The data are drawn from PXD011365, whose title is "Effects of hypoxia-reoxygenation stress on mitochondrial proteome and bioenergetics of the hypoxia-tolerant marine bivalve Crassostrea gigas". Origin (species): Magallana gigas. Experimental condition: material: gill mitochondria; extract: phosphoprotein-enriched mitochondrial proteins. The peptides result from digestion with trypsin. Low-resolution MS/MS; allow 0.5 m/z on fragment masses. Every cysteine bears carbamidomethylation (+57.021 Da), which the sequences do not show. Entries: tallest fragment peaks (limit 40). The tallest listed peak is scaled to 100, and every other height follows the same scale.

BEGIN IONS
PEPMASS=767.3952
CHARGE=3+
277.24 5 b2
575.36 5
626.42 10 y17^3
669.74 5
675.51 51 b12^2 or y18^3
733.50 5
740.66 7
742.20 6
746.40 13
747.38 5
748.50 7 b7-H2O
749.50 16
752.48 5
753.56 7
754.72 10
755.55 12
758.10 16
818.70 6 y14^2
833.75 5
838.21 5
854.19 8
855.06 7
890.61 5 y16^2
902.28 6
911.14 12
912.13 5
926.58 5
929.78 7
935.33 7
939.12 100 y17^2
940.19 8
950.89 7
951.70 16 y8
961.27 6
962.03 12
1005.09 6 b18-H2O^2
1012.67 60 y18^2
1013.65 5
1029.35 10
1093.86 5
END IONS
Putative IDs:
* IYFPSGTYVHALLQDYTGVR (high)
Modifications: none; Formula: C108H158N26O30; Calculated mass: 2299.1637 Da; Matched intensity: 53%; Residues whose order the peaks leave open: I1-Y2, S5-G6, T7-L12, L13-R20